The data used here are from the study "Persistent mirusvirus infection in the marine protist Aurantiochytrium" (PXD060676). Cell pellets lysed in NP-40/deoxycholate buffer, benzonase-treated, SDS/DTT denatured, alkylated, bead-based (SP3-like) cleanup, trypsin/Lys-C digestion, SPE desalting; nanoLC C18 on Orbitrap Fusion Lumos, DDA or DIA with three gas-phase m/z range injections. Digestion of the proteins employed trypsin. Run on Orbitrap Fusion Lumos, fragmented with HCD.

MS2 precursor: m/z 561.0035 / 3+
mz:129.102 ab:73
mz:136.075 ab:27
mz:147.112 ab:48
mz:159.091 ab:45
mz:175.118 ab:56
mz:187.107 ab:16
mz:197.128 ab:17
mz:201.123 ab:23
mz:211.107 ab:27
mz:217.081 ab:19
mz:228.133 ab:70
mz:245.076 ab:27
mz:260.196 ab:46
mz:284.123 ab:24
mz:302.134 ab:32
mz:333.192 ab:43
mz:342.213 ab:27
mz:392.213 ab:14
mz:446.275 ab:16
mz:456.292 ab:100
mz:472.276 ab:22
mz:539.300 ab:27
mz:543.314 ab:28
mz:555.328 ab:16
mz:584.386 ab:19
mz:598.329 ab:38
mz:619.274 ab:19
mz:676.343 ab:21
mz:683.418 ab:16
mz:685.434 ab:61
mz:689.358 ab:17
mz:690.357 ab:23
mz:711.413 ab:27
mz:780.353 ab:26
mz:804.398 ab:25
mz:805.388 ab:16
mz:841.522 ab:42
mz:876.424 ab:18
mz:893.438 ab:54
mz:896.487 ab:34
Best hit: VLRDNIQGVTKPAIR picked at isotope +1 (high)
Calculated mass: 1678.9842 Da; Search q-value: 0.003; Residues the ladder does not order: V1-N5, P12-I14
Fragment assignments: y1 at 175.118, y4 at 456.292, y5 at 584.386, y6 at 685.434, y8 at 841.522, b5 at 598.329, b6 at 711.413, b8 at 896.487, y3-NH3 at 342.213, a6 at 683.418